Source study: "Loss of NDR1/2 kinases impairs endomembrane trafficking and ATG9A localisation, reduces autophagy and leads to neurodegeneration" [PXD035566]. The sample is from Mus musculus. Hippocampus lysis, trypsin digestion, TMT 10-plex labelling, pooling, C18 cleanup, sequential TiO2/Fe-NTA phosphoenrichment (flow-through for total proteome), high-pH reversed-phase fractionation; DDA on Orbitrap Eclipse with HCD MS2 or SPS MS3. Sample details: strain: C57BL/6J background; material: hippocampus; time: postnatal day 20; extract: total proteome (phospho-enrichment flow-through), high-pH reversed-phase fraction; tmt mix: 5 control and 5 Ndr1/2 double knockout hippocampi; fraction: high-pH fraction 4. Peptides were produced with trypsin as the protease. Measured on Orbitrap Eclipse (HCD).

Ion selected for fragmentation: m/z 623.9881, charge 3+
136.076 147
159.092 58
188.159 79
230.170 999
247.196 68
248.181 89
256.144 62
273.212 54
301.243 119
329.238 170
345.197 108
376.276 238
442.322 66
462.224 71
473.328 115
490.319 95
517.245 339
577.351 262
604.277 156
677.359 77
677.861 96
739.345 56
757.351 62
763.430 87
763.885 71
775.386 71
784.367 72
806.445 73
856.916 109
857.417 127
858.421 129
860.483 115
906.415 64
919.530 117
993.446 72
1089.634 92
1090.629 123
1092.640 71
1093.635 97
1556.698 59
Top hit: (+229.16)-DGDSYRSPWSNK(+229.16)
Conf.: 99%
Could also be: nothing close
Modified residues: a TMT 6/10/11-plex tag on the N-terminus and a TMT 6/10/11-plex tag on K12
Elemental formula: C76[13C]8H126N20[15N]2O26
Calculated mass: 1868.9423 Da
Mass error: +0.1 ppm
Intensity explained: 58%
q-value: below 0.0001
Protein: F-actin-capping protein subunit beta (Capzb, P47757)
Protein positions: 67-78
Organism: Mus musculus
Precursor neutral mass: 1868.942 Da
Order not shown by the fragments: G2-D3, Y5-R6
Fragment annotation:
230.170,cleaved tag
517.245,b3
577.351,y3
376.276,y1
604.277,b4
136.076,imm. Y
860.483,y5
345.197,b1
677.861,y9++ isotope
490.319,y2
763.430,y4
677.359,y9++
993.446,b7-NH3
462.224,b6++
906.415,b6-NH3
159.092,imm. W